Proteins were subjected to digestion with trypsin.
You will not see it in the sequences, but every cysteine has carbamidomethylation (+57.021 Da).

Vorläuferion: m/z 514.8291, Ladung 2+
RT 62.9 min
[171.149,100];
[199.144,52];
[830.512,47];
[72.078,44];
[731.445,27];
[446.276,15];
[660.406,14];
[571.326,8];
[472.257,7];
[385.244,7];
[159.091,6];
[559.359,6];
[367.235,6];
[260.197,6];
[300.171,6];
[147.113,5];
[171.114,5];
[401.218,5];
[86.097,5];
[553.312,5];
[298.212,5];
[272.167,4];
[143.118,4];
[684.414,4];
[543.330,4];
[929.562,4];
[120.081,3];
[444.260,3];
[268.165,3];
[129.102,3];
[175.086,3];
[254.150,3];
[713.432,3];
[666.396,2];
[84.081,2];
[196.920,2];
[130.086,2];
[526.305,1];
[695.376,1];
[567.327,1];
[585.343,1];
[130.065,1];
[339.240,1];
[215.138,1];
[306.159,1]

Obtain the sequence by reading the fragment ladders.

The precursor is at m/z 514.8291, its charge is 2+, and its neutral mass is 1027.644 Da.

Reading the y ions from the C-terminus, with water plus a proton (19.018) as the start:
y1 147.113: +128.095 = K
y2 260.197: +113.084 = L/I
y3 446.276: +186.079 = W
y4 559.359: +113.083 = L/I
y5 660.406: +101.047 = T
y6 731.445: +71.039 = A
y7 830.512: +99.067 = V
Final y -> MH+: 198.14 = possibly V + V

The b series goes from the N-terminus, and its starting value is a proton (1.007):
b2 199.144: +198.137 = possibly V + V
b3 298.212: +99.068 = V

Partial sequence: <gap 198.137>VATLWLK. Leu and Ile weigh the same, so both are written L.

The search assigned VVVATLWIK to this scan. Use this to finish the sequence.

198.137 = VV (calculated 198.137)
The whole peptide comes to 1027.643 Da, against 1027.644 measured.

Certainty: secure, 99%
Matched peaks:
ion	m/z
y1	147.113
y2	260.197
y3	446.276
y4	559.359
y5	660.406
y6	731.445
y7	830.512
b2	199.144
b3	298.212
y1-H2O	129.102
y1-NH3	130.086
y6-H2O	713.432
a2	171.149
internal VA-CO	143.118
internal VA	171.114
internal TL	215.138
internal LW	300.171
internal VATL	385.244
internal TLW	401.218
internal ATLW	472.257
K-NH3 immonium	84.081
L/I immonium	86.097
W immonium	159.091